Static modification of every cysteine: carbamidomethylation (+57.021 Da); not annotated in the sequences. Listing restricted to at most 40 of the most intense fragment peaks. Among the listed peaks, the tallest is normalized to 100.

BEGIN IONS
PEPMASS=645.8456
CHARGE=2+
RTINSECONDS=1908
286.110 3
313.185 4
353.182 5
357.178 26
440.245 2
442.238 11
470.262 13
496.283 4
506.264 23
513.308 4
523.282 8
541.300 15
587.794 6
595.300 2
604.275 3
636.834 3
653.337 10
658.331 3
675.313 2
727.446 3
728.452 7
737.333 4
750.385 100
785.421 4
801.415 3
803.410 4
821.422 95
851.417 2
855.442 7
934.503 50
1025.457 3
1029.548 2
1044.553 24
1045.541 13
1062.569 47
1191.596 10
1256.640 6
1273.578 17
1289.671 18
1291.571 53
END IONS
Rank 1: VEQIAPFPFDK
How sure: 99%
Calculated mass: 1289.6656 Da | Explained intensity: 74% | Bond coverage: 8 of 10 | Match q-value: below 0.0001 | Observed mass: 1289.677 Da | Order taken from the database: P8-F9, D10-K11
Labelled peaks: 506.264 y4; 653.337 y5; 750.385 y6; 821.422 y7; 934.503 y8; 1062.569 y9; 1191.596 y10; 357.178 b3; 470.262 b4; 541.300 b5; 785.421 b7; 1029.548 b9; 803.410 y7-H2O; 1044.553 y9-H2O; 1045.541 y9-NH3; 587.794 y10-NH3 2+; 523.282 b5-H2O; 513.308 a5; 636.834 precursor-H2O 2+; 604.275 internal PFPFD

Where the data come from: Derived from Phytophthora nicotianae. The study asks which membrane proteins of Phytophthora parasitica zoospores could mediate environmental sensing, and whether they are polarized between flagella and cell body. Flagella and cell bodies were separated by vortexing, enriched for membrane proteins, gel-fractionated into bands and analysed by label-free LC-MS/MS in four biological replicates per fraction. The sample: material: zoospore flagella membrane fraction; time: zoospore stage; medium: V8 liquid medium, then 2% water agar for 7 days, zoospores released in water; extract: membrane-enriched (Mem-PER), SDS-PAGE gel band in-gel tryptic digest. The proteins underwent trypsin digestion. The instrument was timsTOF Pro.